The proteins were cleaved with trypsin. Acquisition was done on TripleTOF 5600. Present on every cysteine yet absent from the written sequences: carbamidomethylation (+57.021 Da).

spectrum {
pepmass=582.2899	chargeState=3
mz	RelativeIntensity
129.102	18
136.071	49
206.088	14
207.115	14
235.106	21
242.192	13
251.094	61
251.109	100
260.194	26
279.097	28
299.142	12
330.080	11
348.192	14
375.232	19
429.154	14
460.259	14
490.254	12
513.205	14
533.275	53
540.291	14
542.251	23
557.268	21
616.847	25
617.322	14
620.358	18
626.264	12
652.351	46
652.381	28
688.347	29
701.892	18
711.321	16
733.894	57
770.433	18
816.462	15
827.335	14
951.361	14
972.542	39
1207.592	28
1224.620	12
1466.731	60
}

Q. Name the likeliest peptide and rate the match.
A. DYYAIM[+15.9949]GVKPTDDLK (confidence 99%)

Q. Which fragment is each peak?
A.
129.102 y1-H2O
260.194 y2
279.097 b2
348.192 int(YAI)
490.254 y4
513.205 b4
542.251 int(PTDDL)
652.351 y12++
688.347 y6
733.894 y13++
816.462 y7
972.542 y9
1466.731 y13

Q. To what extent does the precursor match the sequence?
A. The calculated m/z is 582.2869, so the error is +5.1 ppm.